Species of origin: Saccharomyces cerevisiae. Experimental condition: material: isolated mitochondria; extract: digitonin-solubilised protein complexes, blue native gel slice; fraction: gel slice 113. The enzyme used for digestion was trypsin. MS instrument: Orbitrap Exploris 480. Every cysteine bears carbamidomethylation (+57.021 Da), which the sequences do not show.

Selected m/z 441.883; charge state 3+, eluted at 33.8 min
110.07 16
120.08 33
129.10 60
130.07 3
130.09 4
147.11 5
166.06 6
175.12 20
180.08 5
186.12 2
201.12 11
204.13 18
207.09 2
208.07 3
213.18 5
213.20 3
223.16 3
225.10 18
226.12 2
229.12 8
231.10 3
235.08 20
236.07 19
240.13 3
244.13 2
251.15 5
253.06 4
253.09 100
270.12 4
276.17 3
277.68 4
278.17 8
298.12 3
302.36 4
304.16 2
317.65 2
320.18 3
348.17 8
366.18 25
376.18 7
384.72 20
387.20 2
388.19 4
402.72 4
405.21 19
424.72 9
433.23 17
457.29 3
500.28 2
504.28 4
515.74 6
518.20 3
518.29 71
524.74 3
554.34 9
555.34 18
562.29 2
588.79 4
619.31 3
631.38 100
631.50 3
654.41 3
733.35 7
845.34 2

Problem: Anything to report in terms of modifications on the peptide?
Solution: Negative.

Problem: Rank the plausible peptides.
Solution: FKEWNDKGDGK
Conf.: 0.99

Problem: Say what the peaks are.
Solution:
120.08 Imm-F
129.10 y1-18
130.09 y1-17
147.11 y1
186.12 y2-18
204.13 y2
244.13 y5-17^2+
276.17 b2
376.18 y4
387.20 b3-18
388.19 b3-17
405.21 b3
504.28 y5
515.74 y9-18^2+
524.74 y9^2+
588.79 y10^2+
619.31 y6
733.35 y7

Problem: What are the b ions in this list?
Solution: b2 and b3.

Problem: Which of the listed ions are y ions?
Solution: y1, y2, y4, y5, y6, y7, y9 and y10.

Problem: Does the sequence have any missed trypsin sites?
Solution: 2 missed, following K2 and K7.

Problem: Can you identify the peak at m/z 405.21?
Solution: Peak m/z 405.21 -> b3: the first 3 residues (FKE), charge 1+.